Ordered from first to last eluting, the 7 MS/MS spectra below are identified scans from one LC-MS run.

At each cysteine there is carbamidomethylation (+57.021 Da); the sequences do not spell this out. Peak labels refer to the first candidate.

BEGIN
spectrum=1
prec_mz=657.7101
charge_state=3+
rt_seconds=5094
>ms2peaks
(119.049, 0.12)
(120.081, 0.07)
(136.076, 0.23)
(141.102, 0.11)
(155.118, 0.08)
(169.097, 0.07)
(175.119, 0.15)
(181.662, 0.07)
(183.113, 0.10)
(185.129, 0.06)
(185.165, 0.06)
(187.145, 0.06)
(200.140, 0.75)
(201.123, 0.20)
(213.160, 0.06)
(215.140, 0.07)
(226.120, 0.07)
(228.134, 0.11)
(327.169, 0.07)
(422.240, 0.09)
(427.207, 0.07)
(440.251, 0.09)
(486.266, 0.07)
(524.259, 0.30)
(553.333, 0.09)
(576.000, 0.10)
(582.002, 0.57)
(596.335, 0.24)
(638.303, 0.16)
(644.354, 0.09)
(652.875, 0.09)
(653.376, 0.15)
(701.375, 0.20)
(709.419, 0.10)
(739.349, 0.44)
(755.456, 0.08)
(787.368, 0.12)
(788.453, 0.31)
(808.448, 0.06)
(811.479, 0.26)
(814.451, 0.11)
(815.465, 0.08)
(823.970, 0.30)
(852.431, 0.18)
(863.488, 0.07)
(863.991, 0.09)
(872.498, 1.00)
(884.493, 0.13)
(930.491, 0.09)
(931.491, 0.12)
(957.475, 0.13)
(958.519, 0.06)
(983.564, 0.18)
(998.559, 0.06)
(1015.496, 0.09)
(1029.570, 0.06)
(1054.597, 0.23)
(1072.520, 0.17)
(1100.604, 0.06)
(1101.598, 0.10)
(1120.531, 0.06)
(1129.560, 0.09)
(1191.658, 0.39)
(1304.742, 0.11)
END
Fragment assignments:
internal PA-CO 141.102
internal PA 169.097
internal TL-CO 187.145
a(2) 200.140
y(2)-NH3 201.123
internal TL 215.140
internal PAG 226.120
b(2) 228.134
internal PAGT 327.169
internal PAGTL 440.251
y(6) 486.266
internal PAGTLI 553.333
y(18)+++ 582.002
y(12)++ 596.335
y(13)++ 652.875
y(14)++ 709.419
y(8) 755.456
y(16)++ 788.453
y(17)-NH3++ 815.465
y(17)++ 823.970
y(18)-H2O++ 863.488
y(18)-NH3++ 863.991
y(18)++ 872.498
y(9) 884.493
y(10) 983.564
y(11) 1054.597
y(12) 1191.658
y(13) 1304.742
Plausible peptides:
* NIPAGTLIHAVELRPGGGAK (99%)
Bond coverage: 11 of 19 | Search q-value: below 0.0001 | From protein: Large ribosomal subunit protein uL2 (rplB, P9WHA5) | Residues: 135-154 | Observed mass: 1970.108 Da
Likely co-fragmented peptide: M[+15.9949]PTVQVDIGYITNPHDR, 3+, precursor 657.99. Ions: y(1) 175.119, y(3) 427.207, y(4) 524.259, y(5) 638.303, y(6) 739.349, b(7) 787.368, y(7) 852.431, b(9) 957.475, y(8) 1015.496, y(9) 1072.520, b(10) 1120.531

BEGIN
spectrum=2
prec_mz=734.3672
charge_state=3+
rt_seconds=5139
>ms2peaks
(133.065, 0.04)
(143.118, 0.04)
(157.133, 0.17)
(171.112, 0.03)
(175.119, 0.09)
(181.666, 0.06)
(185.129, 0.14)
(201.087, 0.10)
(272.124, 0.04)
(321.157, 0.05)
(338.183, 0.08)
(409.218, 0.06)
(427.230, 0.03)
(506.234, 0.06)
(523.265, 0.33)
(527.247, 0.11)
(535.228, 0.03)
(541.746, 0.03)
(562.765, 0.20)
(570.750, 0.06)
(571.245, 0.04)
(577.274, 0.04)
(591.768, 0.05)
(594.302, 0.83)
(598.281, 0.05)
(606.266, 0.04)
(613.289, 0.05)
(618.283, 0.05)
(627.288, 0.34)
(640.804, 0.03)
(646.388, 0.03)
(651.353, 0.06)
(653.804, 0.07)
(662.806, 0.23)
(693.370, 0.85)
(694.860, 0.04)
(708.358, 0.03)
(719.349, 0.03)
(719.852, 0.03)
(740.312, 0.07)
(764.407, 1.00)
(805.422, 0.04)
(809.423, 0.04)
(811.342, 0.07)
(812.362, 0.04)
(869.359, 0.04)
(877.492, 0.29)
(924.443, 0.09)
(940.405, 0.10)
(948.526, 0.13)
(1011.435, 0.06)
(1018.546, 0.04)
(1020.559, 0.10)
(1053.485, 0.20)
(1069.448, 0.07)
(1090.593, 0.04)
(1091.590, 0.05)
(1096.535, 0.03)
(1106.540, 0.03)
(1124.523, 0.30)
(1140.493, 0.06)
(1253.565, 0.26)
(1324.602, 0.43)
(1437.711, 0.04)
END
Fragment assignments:
internal AV-CO 143.118
a(2) 157.133
internal AV 171.112
y(1) 175.119
b(2) 185.129
internal EA 201.087
internal AEA 272.124
y(2)-NH3 321.157
y(2) 338.183
y(3) 409.218
y(4)-NH3 506.234
y(4) 523.265
b(10)++ 527.247
b(11)++ 562.765
y(5)-NH3 577.274
y(5) 594.302
b(12)-H2O++ 618.283
b(12)++ 627.288
b(6) 651.353
b(13)-H2O++ 653.804
b(13)++ 662.806
y(6) 693.370
b(14)++ 719.349
b(14)++ M+1 719.852
y(7) 764.407
b(8) 809.423
y(8) 877.492
b(9) 924.443
y(9) 948.526
b(10) 1053.485
a(11) 1096.535
b(11) 1124.523
b(12) 1253.565
b(13) 1324.602
Plausible peptides:
* ALESIHGTDEAEALAVANAYR (99%)
Bond coverage: 15 of 20 | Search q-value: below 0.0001 | From protein: Antitoxin MazE6 (mazE6, P9WJ87) | Residues: 53-73 | Observed mass: 2200.080 Da

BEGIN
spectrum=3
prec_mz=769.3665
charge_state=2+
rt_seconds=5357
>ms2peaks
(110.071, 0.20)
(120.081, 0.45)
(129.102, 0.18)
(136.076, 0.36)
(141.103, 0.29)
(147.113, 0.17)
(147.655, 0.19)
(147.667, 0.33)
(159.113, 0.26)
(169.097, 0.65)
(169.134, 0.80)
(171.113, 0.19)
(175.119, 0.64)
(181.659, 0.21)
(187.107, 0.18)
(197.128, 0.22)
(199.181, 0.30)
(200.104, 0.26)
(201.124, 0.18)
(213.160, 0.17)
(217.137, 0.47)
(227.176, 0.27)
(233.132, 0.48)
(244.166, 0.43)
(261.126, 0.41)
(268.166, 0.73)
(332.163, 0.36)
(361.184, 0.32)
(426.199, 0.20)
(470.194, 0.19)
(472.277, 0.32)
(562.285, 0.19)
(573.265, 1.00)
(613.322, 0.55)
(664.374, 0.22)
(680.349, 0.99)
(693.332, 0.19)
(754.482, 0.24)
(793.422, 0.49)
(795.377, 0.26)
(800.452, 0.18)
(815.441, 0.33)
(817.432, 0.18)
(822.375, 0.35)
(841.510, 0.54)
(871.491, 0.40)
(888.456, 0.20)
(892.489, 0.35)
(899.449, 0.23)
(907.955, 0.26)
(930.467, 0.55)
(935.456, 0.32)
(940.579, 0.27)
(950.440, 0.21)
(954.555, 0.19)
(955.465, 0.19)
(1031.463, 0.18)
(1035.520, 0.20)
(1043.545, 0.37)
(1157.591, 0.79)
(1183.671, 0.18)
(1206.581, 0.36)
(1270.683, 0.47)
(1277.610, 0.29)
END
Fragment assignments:
y(1)-H2O 129.102
y(1) 147.113
y(2)-NH3 187.107
b(2)-CH4SO 197.128
a(2) 233.132
b(2) 261.126
b(3)-CH4SO 268.166
b(3) 332.163
y(6) 562.285
y(7) 693.332
y(8) 822.375
y(9) 935.456
y(12) 1206.581
y(13) 1277.610
Plausible peptides:
* M[+15.9949]LAGDVIEMATGEGK (90%)
Bond coverage: 7 of 14 | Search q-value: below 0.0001 | From protein: Protein translocase subunit SecA 2 (secA2, P9WGP3) | Residues: 131-145 | Observed mass: 1536.718 Da

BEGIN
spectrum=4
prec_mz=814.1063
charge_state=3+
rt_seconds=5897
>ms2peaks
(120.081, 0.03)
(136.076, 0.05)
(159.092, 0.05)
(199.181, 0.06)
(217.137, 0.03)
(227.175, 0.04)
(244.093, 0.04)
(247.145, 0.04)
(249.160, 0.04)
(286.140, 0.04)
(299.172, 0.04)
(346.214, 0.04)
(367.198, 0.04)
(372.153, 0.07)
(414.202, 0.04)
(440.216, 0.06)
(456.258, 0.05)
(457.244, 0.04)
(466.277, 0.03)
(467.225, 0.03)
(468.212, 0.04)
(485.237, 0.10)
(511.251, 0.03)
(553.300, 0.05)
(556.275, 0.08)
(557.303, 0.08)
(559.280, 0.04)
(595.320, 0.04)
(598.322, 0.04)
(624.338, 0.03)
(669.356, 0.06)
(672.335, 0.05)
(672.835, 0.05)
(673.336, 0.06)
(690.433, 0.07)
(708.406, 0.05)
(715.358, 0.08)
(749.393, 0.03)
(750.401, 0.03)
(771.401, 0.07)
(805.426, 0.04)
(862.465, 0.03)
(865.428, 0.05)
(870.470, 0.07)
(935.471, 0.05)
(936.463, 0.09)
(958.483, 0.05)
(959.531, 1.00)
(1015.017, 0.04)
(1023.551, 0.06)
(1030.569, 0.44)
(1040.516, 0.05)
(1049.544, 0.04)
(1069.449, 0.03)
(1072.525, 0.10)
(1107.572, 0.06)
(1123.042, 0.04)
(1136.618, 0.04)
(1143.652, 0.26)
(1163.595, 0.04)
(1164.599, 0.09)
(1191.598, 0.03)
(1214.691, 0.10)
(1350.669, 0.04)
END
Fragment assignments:
immonium Y 136.076
a(2) 199.181
b(2) 227.175
y(3) 466.277
b(10)-NH3++ 559.280
y(4) 595.320
y(5) 708.406
y(8) 1023.551
y(19)++ 1107.572
y(9) 1136.618
a(11) 1163.595
b(11) 1191.598
Plausible peptides:
* ILTAEEAKDYGIIDTVLEYRK (90%)
Bond coverage: 7 of 20 | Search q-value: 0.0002 | From protein: ATP-dependent Clp protease proteolytic subunit 2 (clpP2, P9WPC3) | Residues: 188-208 | Observed mass: 2439.297 Da
Likely co-fragmented peptide: LGDQALAPGDVFLVGR, 2+, precursor 814.44. Ions: b(3) 286.140, b(4) 414.202, b(5) 485.237, b(6) 598.322, b(7) 669.356, y(6) 690.433, y(9) 959.531, y(10) 1030.569, y(11) 1143.652, y(12) 1214.691

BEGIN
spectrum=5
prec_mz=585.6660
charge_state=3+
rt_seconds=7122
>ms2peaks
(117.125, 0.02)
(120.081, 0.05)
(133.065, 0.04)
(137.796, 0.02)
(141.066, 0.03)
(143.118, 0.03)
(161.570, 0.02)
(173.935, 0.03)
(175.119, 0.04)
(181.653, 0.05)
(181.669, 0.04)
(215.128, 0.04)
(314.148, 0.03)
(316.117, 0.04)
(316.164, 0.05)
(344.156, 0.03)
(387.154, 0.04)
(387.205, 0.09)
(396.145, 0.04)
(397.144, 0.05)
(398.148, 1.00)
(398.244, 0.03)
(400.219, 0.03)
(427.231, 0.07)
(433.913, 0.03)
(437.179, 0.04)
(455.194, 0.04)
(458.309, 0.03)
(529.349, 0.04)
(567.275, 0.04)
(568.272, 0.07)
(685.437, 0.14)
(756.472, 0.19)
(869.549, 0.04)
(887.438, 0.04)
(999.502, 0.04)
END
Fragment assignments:
immonium F 120.081
y(1) 175.119
b(3) 316.117
internal PFA 316.164
b(4) 387.154
internal PFAA 387.205
y(4) 458.309
y(5) 529.349
y(7) 685.437
y(8) 756.472
y(9) 869.549
b(10) 999.502
Plausible peptides:
* ADEALPFAAIAVGAALVR (90%)
Bond coverage: 8 of 17 | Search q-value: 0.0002 | From protein: Uncharacterized protein Rv2629 (Rv2629, P9WL63) | Residues: 329-346 | Observed mass: 1753.976 Da

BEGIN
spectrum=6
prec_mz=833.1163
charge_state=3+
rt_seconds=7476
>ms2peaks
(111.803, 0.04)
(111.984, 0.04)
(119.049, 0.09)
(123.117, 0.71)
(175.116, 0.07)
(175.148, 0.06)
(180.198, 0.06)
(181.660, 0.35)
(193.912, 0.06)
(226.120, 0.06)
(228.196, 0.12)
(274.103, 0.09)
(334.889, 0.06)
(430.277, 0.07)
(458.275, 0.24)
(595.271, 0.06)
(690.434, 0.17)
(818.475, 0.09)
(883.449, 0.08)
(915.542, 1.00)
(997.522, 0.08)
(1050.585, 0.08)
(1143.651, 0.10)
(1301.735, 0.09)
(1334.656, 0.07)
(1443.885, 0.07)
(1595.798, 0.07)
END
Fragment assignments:
y(1) 175.116
internal PQ 226.120
internal SAD 274.103
y(4) 430.277
y(8)++ 458.275
y(6) 690.434
y(7) 818.475
b(9) 883.449
y(8) 915.542
y(10) 1143.651
y(12) 1301.735
Plausible peptides:
* AAGLLNLDDLAESADIPQFLAIAR (90%)
Bond coverage: 8 of 23 | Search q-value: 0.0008 | From protein: Protein translocase subunit SecA 2 (secA2, P9WGP3) | Residues: 86-109 | Observed mass: 2496.327 Da

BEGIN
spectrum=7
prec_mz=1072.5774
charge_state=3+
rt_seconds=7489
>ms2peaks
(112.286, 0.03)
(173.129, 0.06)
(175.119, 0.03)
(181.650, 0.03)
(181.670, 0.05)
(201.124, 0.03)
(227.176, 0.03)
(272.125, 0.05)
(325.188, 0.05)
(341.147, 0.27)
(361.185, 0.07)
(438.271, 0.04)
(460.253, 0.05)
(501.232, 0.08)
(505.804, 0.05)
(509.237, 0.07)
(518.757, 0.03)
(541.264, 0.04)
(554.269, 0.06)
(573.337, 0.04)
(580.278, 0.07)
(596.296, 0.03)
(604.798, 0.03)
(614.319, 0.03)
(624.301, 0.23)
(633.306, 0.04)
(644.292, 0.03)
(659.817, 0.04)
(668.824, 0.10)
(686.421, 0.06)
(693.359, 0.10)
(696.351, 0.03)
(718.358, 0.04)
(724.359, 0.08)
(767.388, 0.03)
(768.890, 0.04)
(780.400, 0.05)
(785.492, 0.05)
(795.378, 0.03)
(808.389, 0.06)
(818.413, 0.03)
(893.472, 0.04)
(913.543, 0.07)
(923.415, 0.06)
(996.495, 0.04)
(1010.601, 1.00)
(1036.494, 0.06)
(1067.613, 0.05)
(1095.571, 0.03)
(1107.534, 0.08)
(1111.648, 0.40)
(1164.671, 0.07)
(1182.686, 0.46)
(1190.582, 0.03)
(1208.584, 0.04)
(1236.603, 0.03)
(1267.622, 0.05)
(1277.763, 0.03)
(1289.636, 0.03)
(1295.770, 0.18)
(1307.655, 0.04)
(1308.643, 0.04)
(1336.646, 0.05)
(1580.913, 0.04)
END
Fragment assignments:
a(2) 173.129
y(1) 175.119
b(2) 201.124
internal LL 227.176
internal VGD 272.125
internal PGAV 325.188
internal PGGE 341.147
y(3) 361.185
internal PGAVI 438.271
y(4) 460.253
y(10)++ 505.804
internal PGGEPA 509.237
b(6) 541.264
y(5) 573.337
y(6) 686.421
b(9) 780.400
y(7) 785.492
b(10) 893.472
y(9) 913.543
y(10) 1010.601
y(11) 1111.648
y(12)-H2O 1164.671
y(12) 1182.686
b(13) 1236.603
y(13)-H2O 1277.763
b(14)-H2O 1289.636
y(13) 1295.770
b(14) 1307.655
y(16) 1580.913
Plausible peptides:
* TVPGGEPAALDDLATGAVGDLLATPGAVIIVGER (99%)
Bond coverage: 18 of 33 | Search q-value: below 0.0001 | From protein: NADH-quinone oxidoreductase subunit G (nuoG, P9WIV9) | Residues: 445-478 | Observed mass: 3214.710 Da

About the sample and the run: Species: Mycobacterium tuberculosis H37Rv. For digestion, trypsin was used. What were the spectra measured on? Orbitrap Eclipse.